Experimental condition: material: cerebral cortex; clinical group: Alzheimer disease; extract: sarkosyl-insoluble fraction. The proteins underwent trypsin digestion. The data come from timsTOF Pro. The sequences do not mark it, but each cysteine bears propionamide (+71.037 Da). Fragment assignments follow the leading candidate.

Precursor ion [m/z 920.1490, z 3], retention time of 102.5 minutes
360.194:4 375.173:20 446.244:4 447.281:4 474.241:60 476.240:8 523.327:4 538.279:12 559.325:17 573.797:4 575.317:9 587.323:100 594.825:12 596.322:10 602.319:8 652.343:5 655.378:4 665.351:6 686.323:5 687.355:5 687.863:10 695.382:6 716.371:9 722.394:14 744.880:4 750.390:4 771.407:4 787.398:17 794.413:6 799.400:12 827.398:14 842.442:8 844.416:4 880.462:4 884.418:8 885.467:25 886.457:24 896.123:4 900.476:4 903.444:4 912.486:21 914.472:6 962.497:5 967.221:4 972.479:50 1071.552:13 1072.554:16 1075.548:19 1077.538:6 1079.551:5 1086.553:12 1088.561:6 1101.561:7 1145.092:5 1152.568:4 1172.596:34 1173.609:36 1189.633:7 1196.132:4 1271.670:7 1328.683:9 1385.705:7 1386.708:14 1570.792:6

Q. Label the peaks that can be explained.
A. internal IM[Oxidation]V 360.194; b3 375.173; a4 446.244; b4 474.241; b5-CH4SO 523.327; a5 559.325; y4 575.317; b5 587.323; internal PDLYL 602.319; y5 722.394; a7 771.407; b7 799.400; y15++ 842.442; y6 885.467; b8 912.486; precursor-NH3+++ 914.472; y7 972.479; y8 1071.552; y8 isotope 1072.554; b9 1075.548; y19-H2O++ 1077.538; y19++ 1086.553; y9 1172.596; y9 isotope 1173.609; y10 1271.670; y11 1328.683; y12 1385.705; y14 1570.792

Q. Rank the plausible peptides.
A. NIM[Oxidation]VIPDLYLNAGGVTVSYFEWLK
Confidence in the match: high